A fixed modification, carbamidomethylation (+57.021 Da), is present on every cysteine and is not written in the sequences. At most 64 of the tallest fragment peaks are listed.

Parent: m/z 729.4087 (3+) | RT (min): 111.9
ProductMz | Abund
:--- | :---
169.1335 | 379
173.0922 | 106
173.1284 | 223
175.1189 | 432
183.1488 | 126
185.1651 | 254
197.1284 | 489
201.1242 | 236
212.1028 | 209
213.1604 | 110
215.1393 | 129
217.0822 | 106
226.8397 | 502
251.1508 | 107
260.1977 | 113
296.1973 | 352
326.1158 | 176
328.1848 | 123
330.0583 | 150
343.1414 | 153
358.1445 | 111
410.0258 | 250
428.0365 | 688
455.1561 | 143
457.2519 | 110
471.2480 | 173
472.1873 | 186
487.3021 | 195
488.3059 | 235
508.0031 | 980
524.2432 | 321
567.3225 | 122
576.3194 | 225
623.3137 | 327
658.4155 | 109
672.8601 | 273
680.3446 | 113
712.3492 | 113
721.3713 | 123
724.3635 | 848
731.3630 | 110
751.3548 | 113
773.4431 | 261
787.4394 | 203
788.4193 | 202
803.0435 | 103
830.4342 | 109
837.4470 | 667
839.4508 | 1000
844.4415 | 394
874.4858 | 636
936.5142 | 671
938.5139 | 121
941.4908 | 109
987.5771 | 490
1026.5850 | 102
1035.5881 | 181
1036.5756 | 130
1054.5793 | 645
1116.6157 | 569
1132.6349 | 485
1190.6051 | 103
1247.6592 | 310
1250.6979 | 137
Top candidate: TDSIEKGLPIPVVITVYADR, near certain, 99%
Mods: none; Formula: C99H164N24O31; Monoisotopic mass: 2185.1994 Da; Cleavages seen: 12 of 19; From protein: Large ribosomal subunit protein uL11 (rplK, P0A7J9); Protein positions: 46-65; Taxon: Escherichia coli; Order taken from the database: T1-D2, S3-G7, Y17-D19
Annotation: y1 = 175.12, b2 = 217.08, internal PVV = 296.20, b9(2+) = 471.25, y4 = 524.24, b11(2+) = 576.32, y5 = 623.31, y6 = 724.36, b7 = 731.36, b15-H2O(2+) = 773.44, y7 = 837.45, b8 = 844.44, y8 = 936.51, b9 = 941.49, a10 = 1026.59, y9 = 1035.59, b10-H2O = 1036.58, b10 = 1054.58, y10 = 1132.63, b12 = 1250.70
Looks chimeric with: NPMELTDVADLLK, charge 2, m/z 729.88; its peaks: b2 = 212.10, y2 = 260.20, b3 = 343.14, b4 = 472.19, y4 = 488.31, y6 = 658.42, y8 = 874.49, y9 = 987.58, y10 = 1116.62, y11 = 1247.66

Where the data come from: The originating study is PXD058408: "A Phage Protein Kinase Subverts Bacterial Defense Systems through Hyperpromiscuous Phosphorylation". The sample was sourced from Escherichia coli. The study asks how the T7 phage kinase (T7K, gene 0.7) counteracts bacterial defences, using phosphoproteomics of E. coli infected with wild-type T7 and kinase mutants, other phages, or carrying defence systems. The design includes uninfected controls, kinase knockout and catalytic-dead T7 mutants, time courses, and three biological replicates per infection state. Sample conditions: material: cells. Digestion was done with trypsin. Acquired with HCD fragmentation.